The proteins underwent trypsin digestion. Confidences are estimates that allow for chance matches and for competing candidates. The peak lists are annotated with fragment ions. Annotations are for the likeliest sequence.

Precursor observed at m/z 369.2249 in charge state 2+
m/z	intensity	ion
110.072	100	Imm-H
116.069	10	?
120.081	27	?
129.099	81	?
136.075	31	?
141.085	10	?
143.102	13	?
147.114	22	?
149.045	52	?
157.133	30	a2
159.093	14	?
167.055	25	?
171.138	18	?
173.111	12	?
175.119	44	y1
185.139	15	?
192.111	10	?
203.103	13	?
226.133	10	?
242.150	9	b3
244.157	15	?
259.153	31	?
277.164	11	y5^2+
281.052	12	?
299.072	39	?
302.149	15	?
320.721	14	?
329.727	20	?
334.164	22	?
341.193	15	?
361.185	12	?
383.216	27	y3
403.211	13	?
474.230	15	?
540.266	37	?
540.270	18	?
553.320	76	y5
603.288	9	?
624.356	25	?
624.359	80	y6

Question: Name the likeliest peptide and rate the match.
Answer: IAGIHAR [strong]

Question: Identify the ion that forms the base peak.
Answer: That's Imm-H at m/z 110.072, in other words the immonium ion of histidine.

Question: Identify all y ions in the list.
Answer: y1, y3, y5 and y6.

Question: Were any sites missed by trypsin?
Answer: Missed sites: 0.

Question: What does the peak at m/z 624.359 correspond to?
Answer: m/z 624.359 corresponds to y6, i.e. the last 6 residues (AGIHAR), charge 1+.